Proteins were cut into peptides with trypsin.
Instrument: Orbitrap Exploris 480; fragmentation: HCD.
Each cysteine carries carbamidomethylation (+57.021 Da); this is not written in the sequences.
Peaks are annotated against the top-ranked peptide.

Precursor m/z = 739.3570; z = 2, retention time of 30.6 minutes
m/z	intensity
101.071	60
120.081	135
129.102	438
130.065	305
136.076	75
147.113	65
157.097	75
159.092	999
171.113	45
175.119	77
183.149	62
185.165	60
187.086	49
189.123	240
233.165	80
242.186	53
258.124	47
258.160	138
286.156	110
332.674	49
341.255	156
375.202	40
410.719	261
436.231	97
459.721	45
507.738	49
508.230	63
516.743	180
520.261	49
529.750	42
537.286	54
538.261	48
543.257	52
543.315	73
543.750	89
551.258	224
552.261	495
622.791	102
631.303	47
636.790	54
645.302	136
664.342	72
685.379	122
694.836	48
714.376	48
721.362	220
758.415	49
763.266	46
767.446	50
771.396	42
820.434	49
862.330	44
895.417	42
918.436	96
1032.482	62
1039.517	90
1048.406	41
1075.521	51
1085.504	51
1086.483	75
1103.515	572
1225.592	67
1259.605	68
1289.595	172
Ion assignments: 159.092 imm(W); 171.113 y(2)-H2O; 189.123 y(2); 242.186 b(2); 258.124 int AW; 258.160 int WV-CO; 286.156 int WV; 341.255 b(3); 375.202 y(3); 459.721 b(9)++; 507.738 b(10)-H2O++; 508.230 b(10)-NH3++; 516.743 b(10)++; 543.257 y(5)-NH3; 543.315 b(5); 543.750 b(11)-NH3++; 552.261 b(11)++; 636.790 b(12)-NH3++; 645.302 b(12)++; 694.836 b(13)++; 714.376 b(7); 771.396 b(8); 918.436 b(9); 1032.482 b(10); 1039.517 b(11)-CH4SO; 1075.521 a(11); 1085.504 b(11)-H2O; 1086.483 b(11)-NH3; 1103.515 b(11); 1225.592 b(12)-CH4SO; 1289.595 b(12)
Interpretation: KIVSDGNGM(+15.99)NAWVA
ID confidence: 99%
Modifications: oxidation on M9 | Chemical formula: C63H100N18O21S | Calculated monoisotopic mass: 1476.7031 Da | Precursor mass error: -2.5 ppm | Cleavages seen: 10 of 13 | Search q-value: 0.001 | Protein: Lysozyme C (LYZ, P00698) | Residues: 115-128 | Species: Gallus gallus | Measured neutral mass: 1476.699 Da | Order taken from the database: K1-I2, S4-D5, G6-N7